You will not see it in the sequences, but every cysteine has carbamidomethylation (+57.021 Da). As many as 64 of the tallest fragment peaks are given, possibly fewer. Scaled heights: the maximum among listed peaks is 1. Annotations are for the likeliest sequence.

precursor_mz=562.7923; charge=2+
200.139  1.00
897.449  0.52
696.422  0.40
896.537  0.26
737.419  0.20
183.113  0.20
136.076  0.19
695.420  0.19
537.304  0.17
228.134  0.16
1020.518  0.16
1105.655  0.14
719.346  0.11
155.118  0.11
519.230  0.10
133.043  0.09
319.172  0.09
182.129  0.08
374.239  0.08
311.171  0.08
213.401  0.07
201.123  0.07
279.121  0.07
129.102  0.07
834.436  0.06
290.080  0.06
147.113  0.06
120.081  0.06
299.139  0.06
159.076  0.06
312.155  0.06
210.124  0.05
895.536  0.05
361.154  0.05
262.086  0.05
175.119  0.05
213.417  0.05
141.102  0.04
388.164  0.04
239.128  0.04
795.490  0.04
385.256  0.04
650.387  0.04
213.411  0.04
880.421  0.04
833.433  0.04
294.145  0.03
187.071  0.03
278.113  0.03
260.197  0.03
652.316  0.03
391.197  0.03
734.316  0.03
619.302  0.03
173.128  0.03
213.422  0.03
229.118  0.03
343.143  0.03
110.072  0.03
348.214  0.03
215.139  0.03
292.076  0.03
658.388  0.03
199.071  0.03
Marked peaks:
m/z 147.11: y1
m/z 260.20: y2
m/z 374.24: y3
m/z 537.30: y4
m/z 650.39: y5
m/z 737.42: y6
m/z 897.45: y7
m/z 228.13: b2
m/z 388.16: b3
m/z 129.10: y1-H2O
m/z 880.42: y7-NH3
m/z 210.12: b2-H2O
m/z 734.32: b6-NH3
m/z 200.14: a2
m/z 173.13: internal-SI-CO
m/z 183.11: internal-SI-H2O
m/z 201.12: internal-SI
m/z 278.11: internal-YN
m/z 343.14: internal-ICS-H2O
m/z 361.15: internal-ICS
m/z 391.20: internal-IYN
m/z 133.04: C(cam) immonium
m/z 136.08: Y immonium
Best match: NICSIYNLK (prob. 99%)
Modified residues: only the fixed ones
Elemental formula: C49H81N13O15S
Theoretical neutral mass: 1123.5696 Da
Error: +0.4 ppm
Explained intensity: 52%
Cleavages seen: 7 of 8
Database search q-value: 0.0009
Observed mass: 1123.570 Da
Order taken from the database: N1-I2

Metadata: The origin of the sample is Homo sapiens. The digestion used trypsin. The instrument used was Q Exactive HF. Fragments with a clear isotope pattern were recalculated as singly charged ions.